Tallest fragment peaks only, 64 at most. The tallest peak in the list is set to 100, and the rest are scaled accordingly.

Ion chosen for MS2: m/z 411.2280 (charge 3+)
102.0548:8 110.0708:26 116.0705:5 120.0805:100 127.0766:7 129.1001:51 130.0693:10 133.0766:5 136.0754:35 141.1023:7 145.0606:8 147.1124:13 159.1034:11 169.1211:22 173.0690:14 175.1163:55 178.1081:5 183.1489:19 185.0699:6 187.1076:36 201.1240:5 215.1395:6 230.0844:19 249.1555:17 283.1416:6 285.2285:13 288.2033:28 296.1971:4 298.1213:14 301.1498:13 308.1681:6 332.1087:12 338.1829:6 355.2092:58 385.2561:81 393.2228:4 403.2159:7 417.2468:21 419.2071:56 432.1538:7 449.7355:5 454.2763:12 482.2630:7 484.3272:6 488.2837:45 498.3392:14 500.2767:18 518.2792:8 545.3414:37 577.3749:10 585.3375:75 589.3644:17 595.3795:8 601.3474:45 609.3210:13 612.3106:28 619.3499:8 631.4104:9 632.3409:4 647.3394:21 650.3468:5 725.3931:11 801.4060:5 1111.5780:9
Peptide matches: {"KLEEFPAEIR": "high, 99%"}
Molecular formula: C56H90N14O17
Monoisotopic mass: 1230.6608 Da
Precursor error: +1.1 ppm
Explained intensity: 31%
Cleavages seen: 6 of 9
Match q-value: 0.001
Residues whose order the peaks leave open: K1-E4
Peak assignments:
- 175.1163: y1+
- 288.2033: y2+
- 417.2468: y3+
- 488.2837: y4+
- 585.3375: y5+
- 500.2767: b4+
- 647.3394: b5+
- 482.2630: b4-H2O+
- 619.3499: a5+
- 102.0548: imm. E
- 120.0805: imm. F

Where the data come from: The enzyme used for digestion was trypsin.